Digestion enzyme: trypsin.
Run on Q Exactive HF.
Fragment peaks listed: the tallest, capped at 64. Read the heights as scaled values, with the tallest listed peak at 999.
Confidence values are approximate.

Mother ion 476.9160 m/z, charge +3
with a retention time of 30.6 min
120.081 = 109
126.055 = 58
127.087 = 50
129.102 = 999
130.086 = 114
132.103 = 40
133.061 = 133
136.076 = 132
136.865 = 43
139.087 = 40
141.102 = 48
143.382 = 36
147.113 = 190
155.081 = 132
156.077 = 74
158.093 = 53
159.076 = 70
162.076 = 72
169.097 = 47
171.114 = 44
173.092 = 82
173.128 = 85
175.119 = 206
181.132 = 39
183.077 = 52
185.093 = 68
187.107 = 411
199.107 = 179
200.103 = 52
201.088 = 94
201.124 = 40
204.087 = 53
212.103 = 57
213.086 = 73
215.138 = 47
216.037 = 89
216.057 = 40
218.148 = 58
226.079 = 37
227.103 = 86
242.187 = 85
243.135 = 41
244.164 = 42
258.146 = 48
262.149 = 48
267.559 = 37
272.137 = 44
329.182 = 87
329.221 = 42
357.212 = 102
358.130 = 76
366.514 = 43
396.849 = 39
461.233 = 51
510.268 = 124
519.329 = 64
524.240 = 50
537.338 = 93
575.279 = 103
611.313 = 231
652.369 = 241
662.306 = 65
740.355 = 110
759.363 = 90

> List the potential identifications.
EALKLDPSNDQAK
Confidence: 99%

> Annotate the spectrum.
129.102 [y1-H2O] | 130.086 [y1-NH3] | 147.113 [y1] | 173.092 [a2] | 183.077 [b2-H2O] | 201.088 [b2] | 201.124 [y2-NH3] | 218.148 [y2] | 329.182 [y3-NH3] | 357.212 [internal KLD] | 461.233 [y4] | 537.338 [b5-H2O] | 575.279 [y5] | 652.369 [b6-H2O] | 662.306 [y6] | 759.363 [y7]

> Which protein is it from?
Hsp90 cochaperone (Aud_009741, A0A8E0R1I1, Aspergillus udagawae), residues 95 to 107 (other genes whose proteins hold it: 5).